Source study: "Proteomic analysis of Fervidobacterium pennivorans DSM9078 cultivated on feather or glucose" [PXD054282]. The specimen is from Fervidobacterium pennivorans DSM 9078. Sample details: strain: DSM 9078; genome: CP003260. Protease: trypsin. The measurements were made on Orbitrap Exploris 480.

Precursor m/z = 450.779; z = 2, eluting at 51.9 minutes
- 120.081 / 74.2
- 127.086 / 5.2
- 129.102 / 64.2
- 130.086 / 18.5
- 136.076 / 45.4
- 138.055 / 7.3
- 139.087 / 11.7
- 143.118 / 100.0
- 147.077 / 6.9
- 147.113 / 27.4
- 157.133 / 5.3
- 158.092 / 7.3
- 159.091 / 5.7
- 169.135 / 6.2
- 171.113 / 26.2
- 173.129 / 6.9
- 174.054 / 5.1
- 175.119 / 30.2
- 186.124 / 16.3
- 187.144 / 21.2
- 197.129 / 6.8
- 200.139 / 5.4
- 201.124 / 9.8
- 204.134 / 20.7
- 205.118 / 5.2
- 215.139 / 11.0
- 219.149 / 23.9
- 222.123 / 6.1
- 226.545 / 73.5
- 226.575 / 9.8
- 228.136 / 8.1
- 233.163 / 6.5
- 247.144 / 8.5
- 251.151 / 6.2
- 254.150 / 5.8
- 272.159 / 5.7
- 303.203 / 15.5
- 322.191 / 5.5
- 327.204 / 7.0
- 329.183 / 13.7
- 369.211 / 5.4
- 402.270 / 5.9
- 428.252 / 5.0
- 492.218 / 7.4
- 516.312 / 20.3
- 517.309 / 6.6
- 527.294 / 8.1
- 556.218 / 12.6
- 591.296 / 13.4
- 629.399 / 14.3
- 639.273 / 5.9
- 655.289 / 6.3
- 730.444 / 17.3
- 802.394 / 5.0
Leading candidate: GLTLNVVGK
ID confidence: 0.99
Modifications: none; Explained intensity: 44%; Source protein: Uncharacterized protein (Ferpe_0449, H9UAP6); Location: 166-174; Species: Fervidobacterium pennivorans
Ions assigned:
129.102  y1-H2O
130.086  y1-NH3
143.118  a2
147.113  y1
171.113  b2
186.124  y2-H2O
204.134  y2
254.150  b3-H2O
272.159  b3
303.203  y3
327.204  int. LNV
329.183  int. TLN
402.270  y4
428.252  int. TLNV
516.312  y5
629.399  y6
730.444  y7